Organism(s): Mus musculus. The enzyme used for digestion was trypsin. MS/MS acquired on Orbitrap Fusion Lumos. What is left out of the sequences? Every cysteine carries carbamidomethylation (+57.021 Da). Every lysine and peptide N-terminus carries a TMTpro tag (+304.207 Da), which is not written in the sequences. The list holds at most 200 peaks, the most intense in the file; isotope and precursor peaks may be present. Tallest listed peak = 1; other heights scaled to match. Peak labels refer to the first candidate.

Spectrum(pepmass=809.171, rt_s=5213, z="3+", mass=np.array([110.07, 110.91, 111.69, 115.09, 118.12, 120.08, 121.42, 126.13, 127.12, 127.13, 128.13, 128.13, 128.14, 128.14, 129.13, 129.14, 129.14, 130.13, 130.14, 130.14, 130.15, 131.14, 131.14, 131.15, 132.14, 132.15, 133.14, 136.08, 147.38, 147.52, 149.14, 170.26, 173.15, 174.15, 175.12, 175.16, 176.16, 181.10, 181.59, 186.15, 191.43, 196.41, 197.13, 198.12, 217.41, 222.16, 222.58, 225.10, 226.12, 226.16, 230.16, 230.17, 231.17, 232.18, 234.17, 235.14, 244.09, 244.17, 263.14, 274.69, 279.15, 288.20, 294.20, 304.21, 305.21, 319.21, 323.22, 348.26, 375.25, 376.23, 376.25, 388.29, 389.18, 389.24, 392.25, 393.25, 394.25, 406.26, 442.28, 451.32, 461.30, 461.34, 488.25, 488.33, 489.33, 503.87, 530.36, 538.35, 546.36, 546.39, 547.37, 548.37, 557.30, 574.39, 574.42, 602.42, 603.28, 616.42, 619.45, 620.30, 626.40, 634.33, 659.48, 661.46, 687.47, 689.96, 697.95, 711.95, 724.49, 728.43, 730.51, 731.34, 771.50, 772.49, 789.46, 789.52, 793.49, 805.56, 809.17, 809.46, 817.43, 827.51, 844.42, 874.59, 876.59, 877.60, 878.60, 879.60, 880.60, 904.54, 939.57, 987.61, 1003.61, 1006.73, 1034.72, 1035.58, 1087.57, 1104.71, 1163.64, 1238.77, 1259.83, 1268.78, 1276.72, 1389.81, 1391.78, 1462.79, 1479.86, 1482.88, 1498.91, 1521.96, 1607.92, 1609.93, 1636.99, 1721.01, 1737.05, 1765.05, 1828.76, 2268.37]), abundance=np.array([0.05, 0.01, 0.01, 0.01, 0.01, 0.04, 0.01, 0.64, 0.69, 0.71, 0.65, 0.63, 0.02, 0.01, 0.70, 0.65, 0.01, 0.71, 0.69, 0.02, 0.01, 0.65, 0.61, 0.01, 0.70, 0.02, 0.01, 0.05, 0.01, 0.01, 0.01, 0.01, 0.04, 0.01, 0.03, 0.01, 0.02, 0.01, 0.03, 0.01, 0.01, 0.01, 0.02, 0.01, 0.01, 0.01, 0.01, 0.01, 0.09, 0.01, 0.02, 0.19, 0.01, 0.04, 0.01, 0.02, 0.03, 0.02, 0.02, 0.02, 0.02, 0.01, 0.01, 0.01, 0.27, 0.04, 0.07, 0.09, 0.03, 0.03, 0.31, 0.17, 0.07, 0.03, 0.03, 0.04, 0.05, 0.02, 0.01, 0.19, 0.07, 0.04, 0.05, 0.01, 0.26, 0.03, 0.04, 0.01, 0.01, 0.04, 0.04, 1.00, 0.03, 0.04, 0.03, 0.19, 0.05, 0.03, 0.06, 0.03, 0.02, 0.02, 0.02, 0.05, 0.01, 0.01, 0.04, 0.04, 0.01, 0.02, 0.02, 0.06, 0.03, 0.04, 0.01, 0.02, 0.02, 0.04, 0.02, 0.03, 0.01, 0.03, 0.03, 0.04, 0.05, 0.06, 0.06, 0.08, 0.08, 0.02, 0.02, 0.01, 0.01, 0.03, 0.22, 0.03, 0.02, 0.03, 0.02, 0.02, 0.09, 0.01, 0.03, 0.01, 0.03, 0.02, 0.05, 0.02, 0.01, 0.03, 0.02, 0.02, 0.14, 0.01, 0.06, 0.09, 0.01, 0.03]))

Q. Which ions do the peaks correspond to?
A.
| m/z | ion |
|---|---|
| 126.13 | tag reporter |
| 127.12 | tag reporter |
| 127.13 | tag reporter |
| 128.13 | tag reporter |
| 128.13 | tag reporter |
| 128.14 | tag reporter |
| 128.14 | tag reporter |
| 129.13 | tag reporter |
| 129.14 | tag reporter |
| 129.14 | tag reporter |
| 130.13 | tag reporter |
| 130.14 | tag reporter |
| 130.14 | tag reporter |
| 130.15 | tag reporter |
| 131.14 | tag reporter |
| 131.14 | tag reporter |
| 131.15 | tag reporter |
| 132.14 | tag reporter |
| 132.15 | tag reporter |
| 133.14 | tag reporter |
| 136.08 | Imm-Y |
| 198.12 | int(PQ-CO) |
| 226.12 | int(PQ) |
| 235.14 | int(YV-CO) |
| 244.09 | int(DQ) |
| 263.14 | int(YV) |
| 274.69 | y2^2 |
| 305.21 | whole tag |
| 348.26 | a1 |
| 376.25 | b1 |
| 389.18 | int(PQY) |
| 451.32 | y1 |
| 461.34 | a2 |
| 488.25 | int(PQYV) |
| 489.33 | b2 |
| 530.36 | y2-H2O |
| 546.39 | int(IK) |
| 548.37 | y2 |
| 574.42 | a3 |
| 602.42 | b3 |
| 603.28 | int(PQYVD) |
| 659.48 | int(IIK) |
| 661.46 | y3 |
| 711.95 | b7^2 |
| 731.34 | int(PQYVDQ) |
| 771.50 | y4-H2O |
| 772.49 | y4-NH3 |
| 789.52 | y4 |
| 809.17 | precursor^3 |
| 904.54 | y5 |
| 939.57 | b11^2 |
| 1003.61 | y6 |
| 1006.73 | a4 |
| 1034.72 | b4 |
| 1259.83 | b6 |
| 1276.72 | y8-H2O |
| 1391.78 | y9 |
| 1521.96 | b8 |
| 1636.99 | b9 |
| 1737.05 | a10 |
| 1765.05 | b10 |

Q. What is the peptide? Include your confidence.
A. AIIKPQYVDQIPK (99%)

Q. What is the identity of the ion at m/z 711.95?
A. The peak at m/z 711.95 is assigned to b7^2, which represents the first 7 residues (AIIKPQY), charge 2+.

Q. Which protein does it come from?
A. ATP-binding cassette sub-family E member 1 (Abce1, P61222), residues 166 to 178.